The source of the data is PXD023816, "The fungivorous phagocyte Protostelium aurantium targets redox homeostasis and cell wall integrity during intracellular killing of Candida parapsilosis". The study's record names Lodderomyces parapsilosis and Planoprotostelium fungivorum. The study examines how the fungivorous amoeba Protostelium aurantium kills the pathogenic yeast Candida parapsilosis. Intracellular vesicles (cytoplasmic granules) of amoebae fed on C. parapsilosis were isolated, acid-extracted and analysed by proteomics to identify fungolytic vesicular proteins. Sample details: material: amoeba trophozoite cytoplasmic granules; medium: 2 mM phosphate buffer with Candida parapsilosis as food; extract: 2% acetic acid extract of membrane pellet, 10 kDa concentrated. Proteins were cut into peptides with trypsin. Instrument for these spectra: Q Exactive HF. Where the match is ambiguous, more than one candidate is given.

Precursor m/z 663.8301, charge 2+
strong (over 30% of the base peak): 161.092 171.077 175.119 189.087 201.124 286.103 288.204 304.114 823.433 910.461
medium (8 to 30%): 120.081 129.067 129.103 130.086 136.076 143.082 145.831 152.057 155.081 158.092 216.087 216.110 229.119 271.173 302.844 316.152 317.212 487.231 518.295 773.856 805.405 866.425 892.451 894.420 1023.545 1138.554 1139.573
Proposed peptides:
- TSDLSGTFTELR (0.99)
PTMs: none
Elemental formula: C56H91N15O22
Monoisotopic mass: 1325.6463 Da
Explained intensity: 73%
Cleavages seen: 7 of 11
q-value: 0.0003
Source protein: Glucose-methanol-choline oxidoreductase N-terminal domain-containing protein (PROFUN_10592, A0A2P6ND13)
Species: Planoprotostelium fungivorum
Stretches of unproven order: T1-S2, G6-F8, T9-E10
Fragment assignments:
mz,ion
910.461,y8
304.114,b3
286.103,b3-H2O
823.433,y7
288.204,y2
201.124,LS internal
175.119,y1
171.077,b2-H2O
161.092,a2
189.087,b2
1023.545,y9
892.451,y8-H2O
518.295,y4
120.081,F immonium
271.173,y2-NH3
316.152,SDL internal
229.119,DL internal
158.092,y1-NH3